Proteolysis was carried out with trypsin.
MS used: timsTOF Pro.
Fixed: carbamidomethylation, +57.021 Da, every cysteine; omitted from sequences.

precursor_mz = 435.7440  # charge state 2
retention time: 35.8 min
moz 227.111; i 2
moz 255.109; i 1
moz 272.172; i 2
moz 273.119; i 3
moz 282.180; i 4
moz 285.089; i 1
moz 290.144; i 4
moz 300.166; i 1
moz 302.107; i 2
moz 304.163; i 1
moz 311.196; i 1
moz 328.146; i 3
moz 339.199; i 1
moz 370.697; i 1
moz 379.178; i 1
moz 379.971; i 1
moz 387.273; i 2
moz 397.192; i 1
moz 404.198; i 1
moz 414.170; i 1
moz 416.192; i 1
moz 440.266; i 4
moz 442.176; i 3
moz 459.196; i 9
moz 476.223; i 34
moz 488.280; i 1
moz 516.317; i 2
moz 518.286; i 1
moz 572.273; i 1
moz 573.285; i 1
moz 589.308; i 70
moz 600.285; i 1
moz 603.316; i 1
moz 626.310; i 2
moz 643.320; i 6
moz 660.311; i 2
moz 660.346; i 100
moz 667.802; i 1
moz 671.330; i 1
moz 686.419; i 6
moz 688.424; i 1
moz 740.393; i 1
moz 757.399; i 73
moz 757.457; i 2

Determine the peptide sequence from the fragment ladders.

The precursor at m/z 435.7440 with charge 2+ has a neutral mass of 869.473 Da.

y series, C-terminal end first, starting from the mass of water plus a proton (19.018):
y2 290.144: +271.126 = a gap, perhaps D + R
y3 476.223: +186.079 = W
y4 589.308: +113.085 = L/I
y5 660.346: +71.038 = A
y6 757.399: +97.053 = P
MH+ minus the last y ion: 113.08 = L/I

Reading, N- to C-terminus: LPALW<271.126> (unresolved stretches are given as masses). Each L may be isoleucine.

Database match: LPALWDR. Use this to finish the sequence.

271.126 Da is DR, whose residues add up to 271.128.
Total: 869.476 Da calculated, 869.473 Da from the precursor.

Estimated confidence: 0.99
Ion assignments: 273.119 y2-NH3; 282.180 b3; 290.144 y2; 459.196 y3-NH3; 476.223 y3; 589.308 y4; 643.320 y5-NH3; 660.346 y5; 757.399 y6
Probably mixed in: IAGLEVLR [z=2] - 387.273 y3; 516.317 y4; 686.419 y6; 757.457 y7